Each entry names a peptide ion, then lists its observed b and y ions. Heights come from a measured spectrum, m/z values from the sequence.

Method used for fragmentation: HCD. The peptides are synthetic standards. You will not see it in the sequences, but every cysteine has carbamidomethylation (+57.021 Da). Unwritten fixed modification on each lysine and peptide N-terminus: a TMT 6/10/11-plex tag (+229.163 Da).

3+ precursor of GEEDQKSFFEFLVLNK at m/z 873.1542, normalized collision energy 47
287.1917 180 b1
376.2757 450 y1
416.2343 280 b2
490.3187 430 y2
545.2769 210 b3
573.3138 120 b6 2+
603.4027 320 y3
616.8298 220 b7 2+
660.3038 999 b4
690.3640 200 b8 2+
702.4711 150 y4
763.8982 230 b9 2+
788.3624 190 b5
815.5552 50 y5
828.4195 360 b10 2+
901.9537 80 b11 2+

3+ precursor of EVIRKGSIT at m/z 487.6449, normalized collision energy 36
120.0655 400 y1
233.1496 125 y2
359.2128 475 b1
364.2368 75 b4 2+
445.7847 75 y6 2+
458.2812 999 b2
502.3267 175 y7 2+
542.8658 75 b5 2+
551.8609 524 y8 2+
571.3653 500 b3
614.8925 75 b7 2+
671.4346 75 b8 2+
727.4664 125 b4
734.4610 250 y5

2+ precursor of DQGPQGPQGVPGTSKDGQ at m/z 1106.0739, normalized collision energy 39
345.1971 769 b1
473.2557 450 b2
530.2772 490 b3
627.3300 100 b4
676.3827 120 y4
755.3885 440 b5
763.4147 140 y5
812.4100 400 b6
864.4624 90 y6
909.4628 40 b7
921.4839 80 y7
947.0151 20 b15 2+
1004.5286 50 b16 2+
1018.5367 999 y8
1037.5214 150 b8
1094.5428 300 b9
1117.6051 50 y9
1174.6266 80 y10
1193.6112 180 b10
1399.7379 40 y12
1456.7593 30 y13

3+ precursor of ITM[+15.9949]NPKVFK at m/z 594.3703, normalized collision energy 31
343.2543 500 b1
376.2757 250 y1
523.3442 500 y2
538.8652 999 y5 2+
580.3491 250 b6 2+
595.8867 250 y6 2+
622.4125 250 y3
719.9282 500 y8 2+

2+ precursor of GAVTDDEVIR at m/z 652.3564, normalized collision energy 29
175.1190 549 y1
287.1917 50 b1
358.2288 80 b2
387.2714 290 y3
457.2972 160 b3
516.3140 999 y4
558.3448 60 b4
631.3409 919 y5
673.3718 809 b5
788.3987 889 b6
847.4156 60 y7
917.4413 500 b7
946.4840 70 y8
1016.5098 609 b8
1017.5211 100 y9
1129.5939 480 b9

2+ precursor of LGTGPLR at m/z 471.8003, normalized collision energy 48
175.1190 829 y1
288.2030 20 y2
343.2543 200 b1
385.2558 60 y3
400.2757 200 b2
442.2773 110 y4
501.3234 340 b3
543.3250 20 y5
558.3448 999 b4
600.3464 130 y6
655.3976 20 b5